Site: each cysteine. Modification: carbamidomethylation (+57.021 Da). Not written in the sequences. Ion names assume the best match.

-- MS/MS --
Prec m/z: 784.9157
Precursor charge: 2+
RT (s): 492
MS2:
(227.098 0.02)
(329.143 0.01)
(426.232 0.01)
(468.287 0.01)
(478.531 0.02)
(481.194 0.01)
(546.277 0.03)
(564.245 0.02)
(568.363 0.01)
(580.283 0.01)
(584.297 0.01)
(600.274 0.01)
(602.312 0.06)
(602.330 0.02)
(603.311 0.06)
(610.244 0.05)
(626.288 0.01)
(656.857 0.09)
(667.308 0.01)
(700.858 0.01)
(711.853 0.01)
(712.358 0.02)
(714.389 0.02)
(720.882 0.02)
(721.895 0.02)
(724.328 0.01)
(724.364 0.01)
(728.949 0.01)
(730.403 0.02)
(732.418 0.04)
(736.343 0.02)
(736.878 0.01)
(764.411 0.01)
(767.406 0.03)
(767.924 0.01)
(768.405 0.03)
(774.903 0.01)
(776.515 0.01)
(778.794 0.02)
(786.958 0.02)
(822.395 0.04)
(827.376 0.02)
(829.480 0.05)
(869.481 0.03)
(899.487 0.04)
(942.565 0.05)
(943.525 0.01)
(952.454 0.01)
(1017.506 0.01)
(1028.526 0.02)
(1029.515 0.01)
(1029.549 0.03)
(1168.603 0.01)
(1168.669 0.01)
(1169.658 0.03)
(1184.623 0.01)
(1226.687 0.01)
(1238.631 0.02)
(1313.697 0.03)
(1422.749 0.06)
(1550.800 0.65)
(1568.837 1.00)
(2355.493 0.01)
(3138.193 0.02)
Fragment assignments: 584.297 is y(6)-H2O | 602.312 is y(6) | 610.244 is b(6)-NH3 | 656.857 is y(13)++ | 711.853 is b(14)++ | 712.358 is b(14)++ iso1 | 720.882 is y(14)++ | 730.403 is y(7) | 822.395 is b(8)-NH3 | 829.480 is y(8) | 942.565 is y(9) | 1168.669 is y(11) | 1422.749 is b(14)
Candidate: QQSGPELVKPGDSVK
Certainty: 99%
Other candidates: none in contention
Mods: none; Calculated monoisotopic mass: 1567.8206 Da; Matched intensity: 16%; Bond coverage: 8 of 14; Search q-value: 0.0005; From protein: Immunoglobulin heavy variable V1-20 (Ighv1-20, A0A0A6YX66); Protein positions: 24-38; Precursor neutral mass: 1567.817 Da

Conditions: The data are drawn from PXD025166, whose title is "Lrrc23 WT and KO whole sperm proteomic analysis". The biological material was derived from Mus musculus. Conditions of this sample: material: sperm; genotype: Lrrc23 knockout; extract: urea lysate, trypsin digest. Protein cleavage by trypsin. Instrument for these spectra: timsTOF Pro.